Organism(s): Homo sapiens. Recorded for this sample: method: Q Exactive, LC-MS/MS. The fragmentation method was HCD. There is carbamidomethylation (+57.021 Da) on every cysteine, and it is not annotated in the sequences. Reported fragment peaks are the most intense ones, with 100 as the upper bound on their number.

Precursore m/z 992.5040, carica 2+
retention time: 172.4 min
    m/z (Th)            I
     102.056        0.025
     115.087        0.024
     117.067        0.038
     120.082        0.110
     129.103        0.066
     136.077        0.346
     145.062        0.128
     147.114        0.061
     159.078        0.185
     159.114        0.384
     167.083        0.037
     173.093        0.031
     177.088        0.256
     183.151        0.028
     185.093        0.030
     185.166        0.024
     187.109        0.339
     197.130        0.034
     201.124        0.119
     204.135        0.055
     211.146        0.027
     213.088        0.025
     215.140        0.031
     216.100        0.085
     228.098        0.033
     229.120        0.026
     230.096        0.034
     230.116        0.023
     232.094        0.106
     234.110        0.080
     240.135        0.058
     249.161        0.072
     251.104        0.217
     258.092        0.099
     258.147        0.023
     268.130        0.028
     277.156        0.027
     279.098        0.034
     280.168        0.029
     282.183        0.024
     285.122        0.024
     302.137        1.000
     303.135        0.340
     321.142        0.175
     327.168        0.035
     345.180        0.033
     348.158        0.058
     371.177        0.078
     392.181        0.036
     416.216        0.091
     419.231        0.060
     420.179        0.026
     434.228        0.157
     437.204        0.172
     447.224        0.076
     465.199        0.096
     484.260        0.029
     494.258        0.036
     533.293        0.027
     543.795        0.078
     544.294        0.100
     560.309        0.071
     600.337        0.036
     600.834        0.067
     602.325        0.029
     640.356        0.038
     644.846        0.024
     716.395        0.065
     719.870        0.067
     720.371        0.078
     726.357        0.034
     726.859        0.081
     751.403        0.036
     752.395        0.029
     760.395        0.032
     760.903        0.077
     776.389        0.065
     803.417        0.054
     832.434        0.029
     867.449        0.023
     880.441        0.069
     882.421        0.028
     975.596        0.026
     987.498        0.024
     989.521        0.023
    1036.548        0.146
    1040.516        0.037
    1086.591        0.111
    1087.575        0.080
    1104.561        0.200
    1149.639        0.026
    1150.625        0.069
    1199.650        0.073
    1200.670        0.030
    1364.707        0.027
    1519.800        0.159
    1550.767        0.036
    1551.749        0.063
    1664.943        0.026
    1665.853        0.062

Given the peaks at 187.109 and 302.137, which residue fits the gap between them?
Delta = 115.028; match: aspartate (D) (residue mass 115.027).

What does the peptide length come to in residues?
Residue count: 18.

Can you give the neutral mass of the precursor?
1982.993 Da, i.e. (m/z − 1.00728) × 2.

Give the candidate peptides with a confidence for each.
* SVDYPCLLRPSYVLSGSA - 0.99

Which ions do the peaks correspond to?
177.09 → y2
234.11 → y3
321.14 → y4
434.23 → y5
533.29 → y6
880.44 → y9
1036.55 → y10
1149.64 → y11
1519.80 → y14
187.11 → b2
302.14 → b3
465.20 → b4
1104.56 → b9
726.36 → b12(2+)
1550.77 → b13
832.43 → b14(2+)
159.08 → y2-H2O
216.10 → y3-H2O
303.14 → y4-H2O
416.22 → y5-H2O
751.40 → y14-H2O(2+)
1665.85 → y15-NH3
159.11 → a2
437.20 → a4
117.07 → internal SG-CO
145.06 → internal SG
167.08 → internal PS-H2O
185.09 → internal PS
201.12 → internal LS
230.10 → internal PC-CO
232.09 → internal SGS
240.14 → internal LSG-H2O
251.10 → internal SY
258.09 → internal PC
258.15 → internal LSG
279.10 → internal DY
345.18 → internal LSGS
348.16 → internal PSY
371.18 → internal PCL
447.22 → internal PSYV
484.26 → internal PCLL
560.31 → internal PSYVL
136.08 → immonium Y

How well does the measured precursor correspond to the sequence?
The calculated m/z is 992.4959, so the error is +8.2 ppm.